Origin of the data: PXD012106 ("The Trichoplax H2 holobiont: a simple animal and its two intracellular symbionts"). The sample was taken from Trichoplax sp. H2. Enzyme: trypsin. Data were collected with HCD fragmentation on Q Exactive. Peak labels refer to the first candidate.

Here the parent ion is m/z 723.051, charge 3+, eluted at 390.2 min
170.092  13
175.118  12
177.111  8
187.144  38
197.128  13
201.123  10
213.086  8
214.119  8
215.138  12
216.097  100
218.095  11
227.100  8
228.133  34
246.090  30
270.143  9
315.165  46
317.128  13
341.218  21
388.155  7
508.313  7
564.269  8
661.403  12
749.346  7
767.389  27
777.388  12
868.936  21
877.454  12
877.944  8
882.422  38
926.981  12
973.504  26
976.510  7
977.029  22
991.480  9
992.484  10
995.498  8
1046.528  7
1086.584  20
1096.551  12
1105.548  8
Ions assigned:
175.118  y1
973.504  y8
1086.584  y9
877.454  y15++
926.981  y16++
976.510  y17++
216.097  b2
315.165  b3
868.936  y15-NH3++
Sequence: TNVVQSMLAHLSVQDQLQR
Posterior probability: 90%
Other candidates: none
Share of listed intensity explained: 37%
Backbone bonds with an ion: 6 of 18
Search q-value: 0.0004
Order not shown by the fragments: T1-N2, Q5-H10, S12-Q18